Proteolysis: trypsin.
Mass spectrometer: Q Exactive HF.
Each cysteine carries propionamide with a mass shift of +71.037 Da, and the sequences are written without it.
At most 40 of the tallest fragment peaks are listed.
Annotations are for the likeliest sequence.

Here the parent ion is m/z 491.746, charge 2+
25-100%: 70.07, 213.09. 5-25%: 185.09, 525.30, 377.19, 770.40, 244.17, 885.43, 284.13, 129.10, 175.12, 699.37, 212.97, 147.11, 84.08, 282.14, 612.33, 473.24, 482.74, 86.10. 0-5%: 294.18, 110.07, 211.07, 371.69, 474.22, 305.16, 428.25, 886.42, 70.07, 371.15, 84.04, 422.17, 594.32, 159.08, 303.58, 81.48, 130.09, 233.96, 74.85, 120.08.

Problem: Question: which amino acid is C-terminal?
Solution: K (lysine).

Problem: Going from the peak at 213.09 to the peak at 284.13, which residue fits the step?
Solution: For a gap of 71.04, the match is alanine (A), with residue mass 71.04.

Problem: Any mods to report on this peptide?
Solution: No, nothing to report.

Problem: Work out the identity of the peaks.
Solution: {"147.11": "y1 +K", "244.17": "y2 +P", "428.25": "y4 +PS", "525.30": "y5 +P", "612.33": "y6 +S", "699.37": "y7 +S", "770.40": "y8 +A", "885.43": "y9 +D", "213.09": "b2 +PD", "284.13": "b3 +A", "371.15": "b4 +S", "129.10": "y1-H2O", "130.09": "y1-NH3", "594.32": "y6-H2O", "377.19": "y8-NH3²⁺", "185.09": "a2", "482.74": "p-H2O²⁺", "159.08": "int(AS)", "282.14": "int(SPP)", "70.07": "Imm-P", "84.08": "Imm-K-NH3"}

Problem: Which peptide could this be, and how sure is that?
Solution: {"PDASSPPSPK": "99%"}

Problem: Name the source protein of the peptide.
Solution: Calnexin (CANX, A7Z066), residues 49 to 58.